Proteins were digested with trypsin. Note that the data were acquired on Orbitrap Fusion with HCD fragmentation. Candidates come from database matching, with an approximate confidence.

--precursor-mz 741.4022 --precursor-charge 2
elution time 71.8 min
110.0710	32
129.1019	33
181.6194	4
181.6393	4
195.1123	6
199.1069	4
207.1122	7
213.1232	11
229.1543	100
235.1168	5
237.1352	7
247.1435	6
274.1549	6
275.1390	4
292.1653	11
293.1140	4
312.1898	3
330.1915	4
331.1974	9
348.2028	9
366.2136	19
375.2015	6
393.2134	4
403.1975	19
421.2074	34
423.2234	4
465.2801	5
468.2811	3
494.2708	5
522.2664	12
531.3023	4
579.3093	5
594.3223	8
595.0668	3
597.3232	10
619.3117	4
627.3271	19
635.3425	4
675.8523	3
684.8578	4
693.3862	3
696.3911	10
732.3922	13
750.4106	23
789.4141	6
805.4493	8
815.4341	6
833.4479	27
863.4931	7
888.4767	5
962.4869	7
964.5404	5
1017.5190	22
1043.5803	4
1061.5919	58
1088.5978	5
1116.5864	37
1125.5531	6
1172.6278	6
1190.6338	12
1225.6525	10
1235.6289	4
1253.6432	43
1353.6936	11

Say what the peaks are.
y2 229.1543, y3 366.2136, y4 465.2801, y5 594.3223, y6 693.3862, y7 750.4106, y8 863.4931, y9 964.5404, y10 1061.5919, y10^2 531.3023, y11 1190.6338, y12 1353.6936, b2 292.1653, b3 421.2074, b5 619.3117, b6 732.3922, b7 789.4141, b8 888.4767, b9 1017.5190, b10 1116.5864, b11 1253.6432, b11^2 627.3271, b12^2 675.8523, y3-H2O 348.2028, y10-H2O 1043.5803, y11-H2O 1172.6278, b2-H2O 274.1549, b2-NH3 275.1390, b3-H2O 403.1975, b11-H2O 1235.6289, a3 393.2134, a10 1088.5978, a11 1225.6525, int PT 199.1069, int HP 235.1168, int VH 237.1352, int YE 293.1140, int PTI 312.1898, int PTIGV 468.2811, int PTIGVE 597.3232, H immonium 110.0710

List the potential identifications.
1. KYEPTIGVEVHPL (very strong)

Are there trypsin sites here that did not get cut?
1 missed: after K1.

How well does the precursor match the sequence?
With a calculated m/z of 741.4036, the error comes to -1.8 ppm.